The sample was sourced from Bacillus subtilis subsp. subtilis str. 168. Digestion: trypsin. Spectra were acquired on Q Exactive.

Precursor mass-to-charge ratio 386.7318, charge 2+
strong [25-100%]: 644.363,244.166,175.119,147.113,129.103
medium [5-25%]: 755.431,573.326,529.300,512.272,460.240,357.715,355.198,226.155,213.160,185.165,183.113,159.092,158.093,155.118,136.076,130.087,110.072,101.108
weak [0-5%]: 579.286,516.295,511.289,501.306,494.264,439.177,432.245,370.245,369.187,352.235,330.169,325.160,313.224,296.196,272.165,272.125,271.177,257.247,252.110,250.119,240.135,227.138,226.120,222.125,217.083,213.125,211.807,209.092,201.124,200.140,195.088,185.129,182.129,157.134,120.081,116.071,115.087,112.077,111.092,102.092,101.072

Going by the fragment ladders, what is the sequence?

Precursor m/z = 386.7318, charge = 2+, neutral mass = 771.449 Da.

y ions read from the C-terminal end; the starting point is water plus a proton (19.018):
y1 147.113: +128.095 = K
y2 244.166: +97.053 = P
y4 460.240: +216.074 = perhaps C + L/I, or D + T, or E + S (order unknown)
y5 573.326: +113.086 = L/I
y6 644.363: +71.037 = A
Last y ion to whole peptide (MH+): 128.09 = K

The b series is read from the N-terminus and starts from a proton (1.007):
b2 200.140: +199.133 = perhaps A + K (order unknown)
b3 313.224: +113.084 = L/I
b5 529.300: +216.076 = perhaps C + L/I, or D + T, or E + S (order unknown)
Going from the last b ion to the whole peptide (MH+ minus water): 225.15 = perhaps K + P (order unknown)

From these steps alone: KAL{216.076}PK. Leu and Ile weigh the same, so both are written L.

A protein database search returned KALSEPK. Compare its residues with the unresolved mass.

216.076: SE, 216.075 by calculation
Calculated mass 771.449 Da; observed 771.449 Da.

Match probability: 0.99
Peaks accounted for: y2 at 244.166 | y1-18 at 129.103 | y6 at 644.363 | y1 at 147.113 | y5 at 573.326 | y1-17 at 130.087 | y2-18 at 226.155 | b2-17 at 183.113 | b5 at 529.300 | y3-18 at 355.198 | y4 at 460.240 | a1 at 101.108 | b5-17 at 512.272 | internal AL at 185.129 | b5-18 at 511.289 | b2 at 200.140 | internal AL-28 at 157.134 | b3-17 at 296.196 | b3 at 313.224 | internal LS at 201.124 | internal LSE at 330.169 | a5 at 501.306 | b2-18 at 182.129 | internal SE at 217.083 | y2-17 at 227.138